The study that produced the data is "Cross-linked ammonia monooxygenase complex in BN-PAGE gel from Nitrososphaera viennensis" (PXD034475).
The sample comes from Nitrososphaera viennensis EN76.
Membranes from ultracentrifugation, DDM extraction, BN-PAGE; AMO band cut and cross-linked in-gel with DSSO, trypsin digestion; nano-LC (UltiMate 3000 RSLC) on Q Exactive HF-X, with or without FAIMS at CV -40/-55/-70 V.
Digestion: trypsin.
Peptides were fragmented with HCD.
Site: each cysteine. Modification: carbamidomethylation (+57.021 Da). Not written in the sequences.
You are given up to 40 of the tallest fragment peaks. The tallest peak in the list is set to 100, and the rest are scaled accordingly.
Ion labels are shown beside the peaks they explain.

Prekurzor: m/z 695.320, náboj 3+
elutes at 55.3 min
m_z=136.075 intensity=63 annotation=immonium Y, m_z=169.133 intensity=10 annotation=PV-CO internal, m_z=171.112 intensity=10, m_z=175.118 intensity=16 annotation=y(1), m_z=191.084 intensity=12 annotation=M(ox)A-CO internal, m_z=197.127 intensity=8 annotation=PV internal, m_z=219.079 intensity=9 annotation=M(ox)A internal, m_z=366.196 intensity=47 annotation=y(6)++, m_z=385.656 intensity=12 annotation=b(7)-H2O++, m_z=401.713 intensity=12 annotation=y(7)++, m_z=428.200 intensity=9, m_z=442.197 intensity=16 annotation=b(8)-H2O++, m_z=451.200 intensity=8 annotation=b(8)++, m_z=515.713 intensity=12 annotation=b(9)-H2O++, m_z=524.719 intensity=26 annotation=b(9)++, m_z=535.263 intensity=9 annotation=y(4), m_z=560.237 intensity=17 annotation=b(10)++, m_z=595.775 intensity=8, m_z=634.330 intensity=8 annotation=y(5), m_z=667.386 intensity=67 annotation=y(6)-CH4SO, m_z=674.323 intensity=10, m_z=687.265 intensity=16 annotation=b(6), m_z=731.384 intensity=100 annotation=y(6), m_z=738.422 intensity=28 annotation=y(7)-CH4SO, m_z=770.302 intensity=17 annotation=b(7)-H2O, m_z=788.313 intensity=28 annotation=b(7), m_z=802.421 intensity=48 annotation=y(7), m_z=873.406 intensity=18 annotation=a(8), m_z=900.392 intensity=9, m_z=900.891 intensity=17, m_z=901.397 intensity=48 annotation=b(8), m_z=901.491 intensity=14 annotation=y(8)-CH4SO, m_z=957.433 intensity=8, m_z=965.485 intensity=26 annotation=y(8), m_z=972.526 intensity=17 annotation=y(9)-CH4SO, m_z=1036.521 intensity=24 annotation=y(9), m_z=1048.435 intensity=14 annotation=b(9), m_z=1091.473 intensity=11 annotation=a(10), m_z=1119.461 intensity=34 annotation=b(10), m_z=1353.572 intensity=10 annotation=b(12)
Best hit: DRDGNETLM(ox)AYAPVM(ox)VNR - near certain, 99%
Modifications: oxidation on M9 and oxidation on M15
Elemental formula: C85H138N26O31S2
Calculated monoisotopic mass: 2082.9463 Da
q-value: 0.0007
Protein's organism: Nitrososphaera viennensis
Observed mass: 2082.938 Da
Residues the ladder does not order: D1-E6, M15-N17